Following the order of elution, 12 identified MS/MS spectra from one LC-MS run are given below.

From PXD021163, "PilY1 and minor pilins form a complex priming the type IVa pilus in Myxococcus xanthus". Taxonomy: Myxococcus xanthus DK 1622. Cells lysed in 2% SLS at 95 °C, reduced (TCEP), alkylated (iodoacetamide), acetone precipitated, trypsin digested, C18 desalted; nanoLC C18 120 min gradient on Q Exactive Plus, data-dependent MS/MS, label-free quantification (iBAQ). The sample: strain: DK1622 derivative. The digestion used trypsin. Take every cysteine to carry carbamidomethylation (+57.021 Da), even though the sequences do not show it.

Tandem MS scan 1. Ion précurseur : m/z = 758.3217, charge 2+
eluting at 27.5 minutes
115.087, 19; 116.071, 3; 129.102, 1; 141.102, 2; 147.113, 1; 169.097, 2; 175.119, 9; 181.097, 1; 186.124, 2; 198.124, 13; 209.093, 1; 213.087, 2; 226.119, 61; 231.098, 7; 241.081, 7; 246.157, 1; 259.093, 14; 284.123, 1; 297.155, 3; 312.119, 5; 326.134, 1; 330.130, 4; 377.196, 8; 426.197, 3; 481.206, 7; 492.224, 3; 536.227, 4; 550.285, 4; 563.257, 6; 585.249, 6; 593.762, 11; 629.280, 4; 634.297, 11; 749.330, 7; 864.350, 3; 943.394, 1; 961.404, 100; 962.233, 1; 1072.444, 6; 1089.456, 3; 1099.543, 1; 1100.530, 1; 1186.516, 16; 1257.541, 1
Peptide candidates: {"EEAPQPDDAADMAR": "99%"}
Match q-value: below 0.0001
Fragment ions: internal AP-CO 141.102 | internal AP 169.097 | y(1) 175.119 | internal PQ-CO 198.124 | internal PD 213.087 | internal PQ 226.119 | a(2) 231.098 | b(2)-H2O 241.081 | y(2) 246.157 | b(2) 259.093 | internal APQ 297.155 | b(3)-H2O 312.119 | b(3) 330.130 | y(3) 377.196 | internal EAPQ 426.197 | y(9)²⁺ 481.206 | y(4) 492.224 | y(10)-H2O²⁺ 536.227 | y(5) 563.257 | y(11)-NH3²⁺ 585.249 | y(11)²⁺ 593.762 | y(12)²⁺ 629.280 | y(6) 634.297 | y(7) 749.330 | y(8) 864.350 | y(9)-H2O 943.394 | y(9) 961.404 | y(10)-NH3 1072.444 | y(10) 1089.456 | y(11) 1186.516 | y(12) 1257.541

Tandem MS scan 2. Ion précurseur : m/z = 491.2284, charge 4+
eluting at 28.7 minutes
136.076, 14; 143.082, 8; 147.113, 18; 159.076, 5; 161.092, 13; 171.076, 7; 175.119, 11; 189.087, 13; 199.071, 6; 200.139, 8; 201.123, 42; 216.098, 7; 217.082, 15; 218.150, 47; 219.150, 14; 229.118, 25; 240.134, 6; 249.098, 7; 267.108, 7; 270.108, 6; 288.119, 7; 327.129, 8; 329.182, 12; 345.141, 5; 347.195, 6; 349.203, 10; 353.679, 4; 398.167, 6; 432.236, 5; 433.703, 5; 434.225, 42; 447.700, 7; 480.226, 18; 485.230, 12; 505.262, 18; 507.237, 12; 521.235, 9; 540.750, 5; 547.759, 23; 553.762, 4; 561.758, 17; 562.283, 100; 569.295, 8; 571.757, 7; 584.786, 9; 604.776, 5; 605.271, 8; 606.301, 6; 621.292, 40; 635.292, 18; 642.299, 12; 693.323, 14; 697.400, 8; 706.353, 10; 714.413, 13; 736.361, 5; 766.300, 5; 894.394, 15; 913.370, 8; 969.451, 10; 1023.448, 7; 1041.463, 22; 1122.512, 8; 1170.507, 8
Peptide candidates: {"VEKDTDRDYFMGASEAK": "99%"}
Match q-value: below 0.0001
Fragment ions: Imm-Y 136.076 | y(1) 147.113 | internal AS 159.076 | internal DT-CO 189.087 | internal DT-H2O 199.071 | y(2)-H2O 200.139 | a(2) 201.123 | internal GAS 216.098 | internal DT 217.082 | y(2) 218.150 | b(2) 229.118 | internal ASE-H2O 270.108 | internal ASE 288.119 | y(3)-H2O 329.182 | internal GASE 345.141 | y(3) 347.195 | y(4) 434.225 | b(8)²⁺ 480.226 | y(5) 505.262 | b(9)²⁺ 561.758 | y(6) 562.283 | b(10)²⁺ 635.292 | y(7) 693.323 | b(9) 1122.512

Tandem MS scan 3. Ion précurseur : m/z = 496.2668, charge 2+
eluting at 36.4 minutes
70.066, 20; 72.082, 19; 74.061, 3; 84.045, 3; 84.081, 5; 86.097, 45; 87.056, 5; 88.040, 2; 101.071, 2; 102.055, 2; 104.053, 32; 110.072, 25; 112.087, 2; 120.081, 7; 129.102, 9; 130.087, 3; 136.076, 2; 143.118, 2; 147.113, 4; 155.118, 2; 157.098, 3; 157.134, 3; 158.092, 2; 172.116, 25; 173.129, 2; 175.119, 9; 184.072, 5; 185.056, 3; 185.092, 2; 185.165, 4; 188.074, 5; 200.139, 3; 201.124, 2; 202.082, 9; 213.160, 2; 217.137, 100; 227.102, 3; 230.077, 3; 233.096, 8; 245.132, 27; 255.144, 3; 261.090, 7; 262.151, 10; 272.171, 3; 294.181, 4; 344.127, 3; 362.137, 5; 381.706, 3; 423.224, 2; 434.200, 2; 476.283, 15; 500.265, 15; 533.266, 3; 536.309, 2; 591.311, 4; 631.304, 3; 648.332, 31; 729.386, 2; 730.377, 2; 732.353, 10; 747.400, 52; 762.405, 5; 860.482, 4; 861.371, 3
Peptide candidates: {"MIVGDTLSR": "99%"}
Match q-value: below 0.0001
Fragment ions: Imm-V 72.082 | Imm-T 74.061 | Imm-L/I 86.097 | Imm-D 88.040 | Imm-M 104.053 | Imm-R-NH3 112.087 | internal VG-CO 129.102 | internal VG 157.098 | y(1)-NH3 158.092 | internal LS-CO 173.129 | y(1) 175.119 | internal IV-CO 185.165 | internal LS 201.124 | internal IV 213.160 | a(2) 217.137 | b(2) 245.132 | y(2) 262.151 | y(4) 476.283 | y(5) 591.311 | y(6)-NH3 631.304 | y(6) 648.332 | y(7)-H2O 729.386 | b(7) 730.377 | y(7) 747.400 | y(8) 860.482

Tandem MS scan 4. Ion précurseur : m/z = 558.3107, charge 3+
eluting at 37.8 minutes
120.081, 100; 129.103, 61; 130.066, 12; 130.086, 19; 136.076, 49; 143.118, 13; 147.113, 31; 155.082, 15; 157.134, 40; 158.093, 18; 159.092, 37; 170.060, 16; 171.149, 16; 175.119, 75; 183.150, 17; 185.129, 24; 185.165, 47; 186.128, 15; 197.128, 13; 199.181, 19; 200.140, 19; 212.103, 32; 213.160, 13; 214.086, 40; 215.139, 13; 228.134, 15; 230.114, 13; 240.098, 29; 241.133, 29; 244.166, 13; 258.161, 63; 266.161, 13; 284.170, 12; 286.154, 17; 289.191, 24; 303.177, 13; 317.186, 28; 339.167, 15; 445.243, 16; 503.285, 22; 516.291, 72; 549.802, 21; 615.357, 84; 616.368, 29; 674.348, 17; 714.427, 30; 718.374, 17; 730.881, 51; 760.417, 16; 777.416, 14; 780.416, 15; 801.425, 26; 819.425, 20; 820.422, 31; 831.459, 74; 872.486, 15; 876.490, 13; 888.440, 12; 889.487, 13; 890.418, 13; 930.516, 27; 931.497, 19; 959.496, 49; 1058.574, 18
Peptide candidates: {"LVGRPYDSAVVNQVR": "98%"}
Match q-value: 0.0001
Fragment ions: Imm-Y 136.076 | y(1)-NH3 158.093 | y(1) 175.119 | a(2) 185.165 | b(2) 213.160 | y(4) 516.291 | y(5) 615.357 | y(6) 714.427 | y(13)²⁺ 730.881 | y(14)²⁺ 780.416 | b(7) 801.425 | y(8) 872.486 | a(9) 931.497 | b(9) 959.496 | b(10) 1058.574

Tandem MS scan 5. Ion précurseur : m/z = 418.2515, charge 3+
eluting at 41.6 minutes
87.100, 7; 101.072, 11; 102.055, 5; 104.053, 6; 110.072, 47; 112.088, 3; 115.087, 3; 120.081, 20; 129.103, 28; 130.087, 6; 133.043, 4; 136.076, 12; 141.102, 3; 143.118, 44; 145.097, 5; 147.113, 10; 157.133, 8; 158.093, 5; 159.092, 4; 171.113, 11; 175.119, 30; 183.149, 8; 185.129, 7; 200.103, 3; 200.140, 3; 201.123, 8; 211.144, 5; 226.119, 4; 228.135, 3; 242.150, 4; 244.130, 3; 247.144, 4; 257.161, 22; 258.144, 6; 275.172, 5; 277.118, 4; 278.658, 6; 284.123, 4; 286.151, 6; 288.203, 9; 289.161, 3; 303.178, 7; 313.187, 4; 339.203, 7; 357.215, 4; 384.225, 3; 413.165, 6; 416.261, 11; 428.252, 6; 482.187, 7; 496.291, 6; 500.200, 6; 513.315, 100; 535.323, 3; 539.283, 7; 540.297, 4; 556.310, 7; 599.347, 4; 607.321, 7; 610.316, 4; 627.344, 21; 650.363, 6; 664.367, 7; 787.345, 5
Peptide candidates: {"DKLAQALPLQR": "99%"}
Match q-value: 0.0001
Fragment ions: Imm-Q 101.072 | Imm-R-NH3 112.088 | internal LA-CO 157.133 | y(1)-NH3 158.093 | y(1) 175.119 | internal LP-CO 183.149 | internal LA 185.129 | internal AQ 200.103 | internal LP 211.144 | b(2)-H2O 226.119 | internal LQ 242.150 | b(2) 244.130 | y(4)²⁺ 257.161 | b(5)²⁺ 278.658 | y(2)-NH3 286.151 | y(2) 303.178 | internal LAQ 313.187 | b(3)-H2O 339.203 | b(3) 357.215 | internal LAQA 384.225 | y(3) 416.261 | b(4) 428.252 | y(4)-NH3 496.291 | y(4) 513.315 | b(5)-NH3 539.283 | b(5) 556.310 | b(6)-NH3 610.316 | b(6) 627.344

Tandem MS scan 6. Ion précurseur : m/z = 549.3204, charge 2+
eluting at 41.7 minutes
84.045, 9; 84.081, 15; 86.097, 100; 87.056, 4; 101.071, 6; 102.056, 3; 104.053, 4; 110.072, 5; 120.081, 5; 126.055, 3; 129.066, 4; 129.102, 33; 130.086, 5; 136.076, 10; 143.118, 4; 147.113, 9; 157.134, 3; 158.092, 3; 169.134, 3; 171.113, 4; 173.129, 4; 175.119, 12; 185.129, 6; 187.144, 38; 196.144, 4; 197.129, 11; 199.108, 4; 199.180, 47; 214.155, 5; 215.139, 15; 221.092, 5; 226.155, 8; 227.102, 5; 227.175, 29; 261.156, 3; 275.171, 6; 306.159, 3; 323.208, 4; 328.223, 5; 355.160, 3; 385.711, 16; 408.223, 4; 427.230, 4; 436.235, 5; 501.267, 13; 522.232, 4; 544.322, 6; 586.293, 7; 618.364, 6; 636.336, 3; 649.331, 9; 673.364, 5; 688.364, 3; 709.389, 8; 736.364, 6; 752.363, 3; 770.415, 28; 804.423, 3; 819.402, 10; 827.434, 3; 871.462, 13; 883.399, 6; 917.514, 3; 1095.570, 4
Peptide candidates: {"LLTPEQLQR": "99%"}
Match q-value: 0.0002
Fragment ions: Imm-E-H2O 84.045 | Imm-L/I 86.097 | Imm-Q 101.071 | Imm-E 102.056 | y(1)-NH3 158.092 | internal TP-CO 171.113 | y(1) 175.119 | internal LT-CO 187.144 | internal LT-H2O 197.129 | internal TP 199.108 | a(2) 199.180 | internal LT 215.139 | internal PE 227.102 | b(2) 227.175 | b(3) 328.223 | internal PEQ 355.160 | y(6)²⁺ 385.711 | y(7)-H2O²⁺ 427.230 | y(7)²⁺ 436.235 | y(4) 544.322 | y(5) 673.364 | y(6) 770.415 | y(7) 871.462

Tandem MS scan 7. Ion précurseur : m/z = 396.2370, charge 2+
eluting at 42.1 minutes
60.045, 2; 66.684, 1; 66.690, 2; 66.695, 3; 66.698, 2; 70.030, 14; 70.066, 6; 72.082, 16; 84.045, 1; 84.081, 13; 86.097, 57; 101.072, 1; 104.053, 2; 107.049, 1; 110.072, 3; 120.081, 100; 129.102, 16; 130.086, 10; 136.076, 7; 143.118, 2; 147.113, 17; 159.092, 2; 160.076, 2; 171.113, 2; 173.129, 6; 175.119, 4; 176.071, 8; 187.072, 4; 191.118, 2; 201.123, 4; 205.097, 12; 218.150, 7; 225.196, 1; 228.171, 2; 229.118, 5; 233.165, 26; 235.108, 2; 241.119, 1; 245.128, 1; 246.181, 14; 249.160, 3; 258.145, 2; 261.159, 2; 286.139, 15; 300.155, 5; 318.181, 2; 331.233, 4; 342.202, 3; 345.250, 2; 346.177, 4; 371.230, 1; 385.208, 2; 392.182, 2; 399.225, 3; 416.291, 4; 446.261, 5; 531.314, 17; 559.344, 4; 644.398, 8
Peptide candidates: {"FLDAVVK": "99%"}
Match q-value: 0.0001
Fragment ions: Imm-V 72.082 | Imm-K-NH3 84.081 | Imm-L/I 86.097 | Imm-F 120.081 | y(1)-H2O 129.102 | y(1)-NH3 130.086 | internal AV-CO 143.118 | y(1) 147.113 | internal AV 171.113 | internal DA 187.072 | internal LD-CO 201.123 | y(2)-H2O 228.171 | internal LD 229.118 | a(2) 233.165 | y(2) 246.181 | b(2) 261.159 | internal DAV 286.139 | internal LDA 300.155 | y(3) 345.250 | internal DAVV 385.208 | internal LDAV 399.225 | y(4) 416.291 | y(5) 531.314 | y(6) 644.398

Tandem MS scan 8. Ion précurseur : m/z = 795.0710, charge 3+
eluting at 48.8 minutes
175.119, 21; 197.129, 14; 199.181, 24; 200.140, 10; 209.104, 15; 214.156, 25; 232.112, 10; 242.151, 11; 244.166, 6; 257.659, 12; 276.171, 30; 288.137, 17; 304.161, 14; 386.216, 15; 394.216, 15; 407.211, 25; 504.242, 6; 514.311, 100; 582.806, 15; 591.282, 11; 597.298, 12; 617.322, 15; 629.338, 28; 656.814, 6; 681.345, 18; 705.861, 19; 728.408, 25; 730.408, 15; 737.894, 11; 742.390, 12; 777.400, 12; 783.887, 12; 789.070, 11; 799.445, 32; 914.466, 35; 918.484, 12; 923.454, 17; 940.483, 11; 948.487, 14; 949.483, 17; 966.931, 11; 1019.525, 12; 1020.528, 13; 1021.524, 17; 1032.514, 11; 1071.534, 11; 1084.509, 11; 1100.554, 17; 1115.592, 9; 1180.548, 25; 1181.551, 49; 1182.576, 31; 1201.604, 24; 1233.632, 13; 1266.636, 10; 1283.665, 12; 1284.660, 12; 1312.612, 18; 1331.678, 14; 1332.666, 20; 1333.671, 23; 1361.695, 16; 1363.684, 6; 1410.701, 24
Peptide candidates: {"QLSERPTQLETWDAVDPNRK": "90%"}
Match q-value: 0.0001
Fragment ions: a(2) 214.156 | b(2) 242.151 | y(4)²⁺ 257.659 | internal TW 288.137 | y(4) 514.311 | b(10)-H2O²⁺ 582.806 | b(5)-NH3 597.298 | y(5) 629.338 | y(11)-H2O²⁺ 656.814 | y(6) 728.408 | b(13)-H2O²⁺ 783.887 | parent-H2O³⁺ 789.070 | y(7) 799.445 | y(8) 914.466 | b(8)-NH3 923.454 | b(8) 940.483 | y(18)²⁺ 1071.534 | y(9) 1100.554 | y(10) 1201.604 | b(11)-NH3 1266.636 | b(11) 1283.665 | b(11)+i 1284.660
Likely also present: HAVTHLQCTPSQASMLLAEER, charge 3, m/z 793.72; its peaks: y(1) 175.119 | b(2) 209.104 | y(2) 304.161 | y(4) 504.242 | y(5) 617.322 | y(6) 730.408 | y(8) 948.487 | y(9) 1019.525

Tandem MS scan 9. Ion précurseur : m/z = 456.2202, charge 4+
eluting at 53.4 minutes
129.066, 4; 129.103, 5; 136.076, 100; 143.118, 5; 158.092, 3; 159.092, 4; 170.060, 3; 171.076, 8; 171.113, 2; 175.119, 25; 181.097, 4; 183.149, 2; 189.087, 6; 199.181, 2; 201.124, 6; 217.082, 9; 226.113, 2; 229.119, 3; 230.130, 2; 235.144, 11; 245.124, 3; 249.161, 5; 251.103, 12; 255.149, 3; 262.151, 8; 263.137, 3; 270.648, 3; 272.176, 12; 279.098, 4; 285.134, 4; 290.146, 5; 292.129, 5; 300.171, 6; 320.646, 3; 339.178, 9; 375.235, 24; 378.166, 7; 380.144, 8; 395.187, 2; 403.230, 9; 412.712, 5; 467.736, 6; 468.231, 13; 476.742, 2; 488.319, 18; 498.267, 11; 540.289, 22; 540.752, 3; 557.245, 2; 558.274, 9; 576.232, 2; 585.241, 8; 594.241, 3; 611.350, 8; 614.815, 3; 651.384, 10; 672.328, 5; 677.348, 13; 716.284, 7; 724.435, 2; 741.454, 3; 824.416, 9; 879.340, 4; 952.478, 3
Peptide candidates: {"TDYVDLYQFHHIDR": "99%"}
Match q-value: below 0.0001
Fragment ions: Imm-Y 136.076 | y(1)-NH3 158.092 | y(1) 175.119 | a(2) 189.087 | internal DL-CO 201.124 | b(2) 217.082 | internal DL 229.119 | internal DY-CO 251.103 | y(4)²⁺ 270.648 | internal DY 279.098 | internal FH 285.134 | y(2) 290.146 | internal YQ 292.129 | y(5)²⁺ 339.178 | internal DYV 378.166 | b(3) 380.144 | y(3) 403.230 | y(6)²⁺ 412.712 | y(7)-H2O²⁺ 467.736 | y(7)-NH3²⁺ 468.231 | y(7)²⁺ 476.742 | y(4) 540.289 | y(8)²⁺ 558.274 | b(5)-H2O 576.232 | b(5) 594.241 | y(9)²⁺ 614.815 | y(10)²⁺ 672.328 | y(5) 677.348 | y(6) 824.416 | y(7) 952.478

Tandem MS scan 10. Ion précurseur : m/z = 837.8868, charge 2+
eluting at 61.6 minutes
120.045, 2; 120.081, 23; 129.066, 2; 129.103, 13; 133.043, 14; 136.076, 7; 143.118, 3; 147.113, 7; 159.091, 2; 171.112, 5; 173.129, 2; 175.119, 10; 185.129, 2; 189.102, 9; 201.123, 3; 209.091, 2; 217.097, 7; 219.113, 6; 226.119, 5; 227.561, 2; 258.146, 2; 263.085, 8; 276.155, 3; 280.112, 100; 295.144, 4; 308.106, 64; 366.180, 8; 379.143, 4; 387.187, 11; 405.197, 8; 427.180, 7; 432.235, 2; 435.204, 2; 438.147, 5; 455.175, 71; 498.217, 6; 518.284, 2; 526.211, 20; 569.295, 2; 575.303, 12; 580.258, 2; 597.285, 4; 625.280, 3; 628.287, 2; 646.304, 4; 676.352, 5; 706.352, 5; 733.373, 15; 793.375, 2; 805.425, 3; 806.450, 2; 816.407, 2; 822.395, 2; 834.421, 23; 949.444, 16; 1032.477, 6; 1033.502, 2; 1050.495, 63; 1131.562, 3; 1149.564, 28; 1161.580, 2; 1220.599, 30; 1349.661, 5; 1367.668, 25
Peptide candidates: {"CFFAVTDTGTGIEEK": "99%"}
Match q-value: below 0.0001
Fragment ions: Imm-F 120.081 | y(1)-H2O 129.103 | a(1) 133.043 | internal AV-CO 143.118 | y(1) 147.113 | internal AV 171.112 | internal VT-CO 173.129 | internal VT 201.123 | internal FA 219.113 | y(2)-H2O 258.146 | y(2) 276.155 | a(2) 280.112 | internal FF 295.144 | b(2) 308.106 | internal FFA 366.180 | y(3)-H2O 387.187 | y(3) 405.197 | a(3) 427.180 | b(3) 455.175 | a(4) 498.217 | y(4) 518.284 | b(4) 526.211 | y(5) 575.303 | a(5) 597.285 | b(5) 625.280 | y(6) 676.352 | y(7) 733.373 | y(8)-H2O 816.407 | y(8) 834.421 | y(9) 949.444 | y(10)-H2O 1032.477 | y(10) 1050.495 | y(11)-H2O 1131.562 | y(11) 1149.564 | y(12) 1220.599 | y(13)-H2O 1349.661 | y(13) 1367.668

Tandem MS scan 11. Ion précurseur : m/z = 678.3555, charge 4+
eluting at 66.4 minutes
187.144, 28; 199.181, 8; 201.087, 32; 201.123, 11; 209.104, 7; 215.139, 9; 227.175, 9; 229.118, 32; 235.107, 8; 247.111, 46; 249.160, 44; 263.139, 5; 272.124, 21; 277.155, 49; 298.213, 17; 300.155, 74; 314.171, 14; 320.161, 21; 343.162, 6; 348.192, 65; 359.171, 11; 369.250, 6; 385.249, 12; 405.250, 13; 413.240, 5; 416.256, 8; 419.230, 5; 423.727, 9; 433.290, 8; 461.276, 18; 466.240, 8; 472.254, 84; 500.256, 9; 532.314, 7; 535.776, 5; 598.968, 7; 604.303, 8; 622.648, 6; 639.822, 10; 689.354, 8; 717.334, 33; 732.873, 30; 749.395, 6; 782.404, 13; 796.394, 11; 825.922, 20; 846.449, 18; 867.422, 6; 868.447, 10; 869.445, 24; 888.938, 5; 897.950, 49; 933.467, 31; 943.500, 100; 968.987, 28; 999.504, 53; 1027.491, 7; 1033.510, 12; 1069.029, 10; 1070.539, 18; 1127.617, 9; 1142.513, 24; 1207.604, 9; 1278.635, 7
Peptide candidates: {"LYALLAEAAGSSVSVAHAPGKPGEQMR": "99%"}
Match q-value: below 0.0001
Fragment ions: internal LL-CO 199.181 | internal AE 201.087 | internal AH 209.104 | internal LL 227.175 | internal YA 235.107 | a(2) 249.160 | internal AEA 272.124 | b(2) 277.155 | internal ALL 298.213 | internal LAE 314.171 | internal AEAA 343.162 | b(3) 348.192 | y(6)²⁺ 359.171 | internal ALLA 369.250 | b(4) 461.276 | y(9)²⁺ 500.256 | y(10)²⁺ 535.776 | y(18)³⁺ 598.968 | y(11)²⁺ 604.303 | y(19)³⁺ 622.648 | y(12)²⁺ 639.822 | y(13)²⁺ 689.354 | y(6) 717.334 | y(14)²⁺ 732.873 | y(15)²⁺ 782.404 | y(16)²⁺ 825.922 | y(17)²⁺ 869.445 | y(18)-H2O²⁺ 888.938 | y(18)²⁺ 897.950 | y(19)²⁺ 933.467 | y(20)²⁺ 968.987 | y(9) 999.504 | y(21)²⁺ 1033.510 | y(22)²⁺ 1069.029 | y(10) 1070.539 | y(11) 1207.604 | y(12) 1278.635

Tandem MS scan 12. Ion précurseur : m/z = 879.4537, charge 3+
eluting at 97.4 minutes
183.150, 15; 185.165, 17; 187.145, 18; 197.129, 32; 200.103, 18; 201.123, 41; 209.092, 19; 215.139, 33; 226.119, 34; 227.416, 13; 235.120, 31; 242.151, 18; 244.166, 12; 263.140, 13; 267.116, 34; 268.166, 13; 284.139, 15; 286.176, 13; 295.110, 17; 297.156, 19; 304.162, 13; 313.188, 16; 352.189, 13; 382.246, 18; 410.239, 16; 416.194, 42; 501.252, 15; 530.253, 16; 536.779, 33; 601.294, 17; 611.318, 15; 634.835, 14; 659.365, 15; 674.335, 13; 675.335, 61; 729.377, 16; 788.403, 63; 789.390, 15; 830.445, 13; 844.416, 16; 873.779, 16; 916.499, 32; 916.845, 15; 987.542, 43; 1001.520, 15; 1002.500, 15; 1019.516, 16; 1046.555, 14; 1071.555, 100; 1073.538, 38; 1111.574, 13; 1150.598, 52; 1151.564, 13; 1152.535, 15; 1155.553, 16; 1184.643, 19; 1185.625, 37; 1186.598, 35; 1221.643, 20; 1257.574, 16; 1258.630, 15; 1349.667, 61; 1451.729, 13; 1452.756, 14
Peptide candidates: {"FTGRPDDLVALTEAYAKEQGLWR": "90%"}
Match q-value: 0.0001
Fragment ions: internal ALT-H2O 268.166 | internal ALT 286.176 | b(9)²⁺ 501.252 | b(10)²⁺ 536.779 | y(10)²⁺ 611.318 | b(12)-H2O²⁺ 634.835 | y(5) 659.365 | b(6) 674.335 | y(6) 788.403 | parent-NH3³⁺ 873.779 | y(7) 916.499 | y(8) 987.542 | b(9) 1001.520 | b(20)-NH3²⁺ 1073.538 | y(9) 1150.598 | b(11) 1185.625 | y(10) 1221.643 | y(12) 1451.729